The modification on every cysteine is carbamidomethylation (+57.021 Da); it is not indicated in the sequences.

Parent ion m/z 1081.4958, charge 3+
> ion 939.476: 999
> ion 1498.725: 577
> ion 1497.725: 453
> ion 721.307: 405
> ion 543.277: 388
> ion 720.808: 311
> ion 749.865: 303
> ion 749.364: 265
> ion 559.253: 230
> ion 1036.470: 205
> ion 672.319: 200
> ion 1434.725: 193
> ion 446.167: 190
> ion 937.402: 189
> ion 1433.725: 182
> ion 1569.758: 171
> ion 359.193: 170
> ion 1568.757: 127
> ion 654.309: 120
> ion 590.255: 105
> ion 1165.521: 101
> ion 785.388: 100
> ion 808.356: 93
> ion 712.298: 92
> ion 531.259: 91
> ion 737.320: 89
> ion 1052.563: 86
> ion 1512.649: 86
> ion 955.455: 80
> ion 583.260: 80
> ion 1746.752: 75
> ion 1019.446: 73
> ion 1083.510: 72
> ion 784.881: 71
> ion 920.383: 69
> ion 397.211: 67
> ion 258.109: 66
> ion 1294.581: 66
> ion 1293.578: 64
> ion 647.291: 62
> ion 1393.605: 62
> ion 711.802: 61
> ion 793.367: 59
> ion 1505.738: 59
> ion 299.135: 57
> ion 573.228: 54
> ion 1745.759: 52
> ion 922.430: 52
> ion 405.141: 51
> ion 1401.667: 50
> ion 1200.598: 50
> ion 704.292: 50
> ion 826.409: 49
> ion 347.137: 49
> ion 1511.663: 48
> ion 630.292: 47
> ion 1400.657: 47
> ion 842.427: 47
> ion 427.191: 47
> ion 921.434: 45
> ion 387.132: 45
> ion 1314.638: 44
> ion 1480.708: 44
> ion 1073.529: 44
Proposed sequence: NPTNYFAEVEQM[Oxidation]AYAPSNM[Oxidation]IPGIEPSPDK
Reliability: 99%
PTMs: oxidation on M12 and oxidation on M19
Elemental formula: C142H212N34O49S2
Theoretical neutral mass: 3241.4584 Da
Intensity explained: 77%
Bond coverage: 18 of 28
Protein: Catalase (CAT, D7G1K9)
Residues: 318-346
Species: Ectocarpus siliculosus
Observed mass: 3241.466 Da
Order not shown by the fragments: N1-N4, M12-A13, S17-M19, G22-I23, P25-S26, P27-K29
Labelled peaks: y3 at 359.193, y5 at 543.277, y6 at 672.319, y8 at 842.427, y9 at 939.476, y10 at 1052.563, y13 at 1400.657, y14 at 1497.725, y14++ at 749.364, y15 at 1568.757, y15++ at 784.881, b4 at 427.191, b5 at 590.255, b6 at 737.320, b7 at 808.356, b8 at 937.402, b9 at 1036.470, b10 at 1165.521, b11 at 1293.578, b13 at 1511.663, b15 at 1745.759, y6-H2O at 654.309, y14-CH4SO at 1433.725, y14-NH3 at 1480.708, b5-NH3 at 573.228, b8-NH3 at 920.383, b9-NH3 at 1019.446, int EQ at 258.109, int PSN at 299.135, int QM[Oxidation]A at 347.137, int EQM[Oxidation]-H2O at 387.132, int EQM[Oxidation] at 405.141, int PSNM[Oxidation] at 446.167, int PSNM[Oxidation]I at 559.253, y14++ 13C at 749.865, y15++ 13C at 785.388, b11 13C at 1294.581, y13 13C at 1401.667, y14-CH4SO 13C at 1434.725, y14 13C at 1498.725, y15 13C at 1569.758, b15 13C at 1746.752

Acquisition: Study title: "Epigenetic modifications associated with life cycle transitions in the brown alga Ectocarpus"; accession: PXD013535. Sample organism: Ectocarpus siliculosus. The sample: strain: Ec32; material: histones from isolated nuclei; extract: acid-extracted histones, SDS-PAGE gel band, protease digest. Digest: trypsin. The instrument was Q Exactive HF-X, and the fragmentation method was HCD.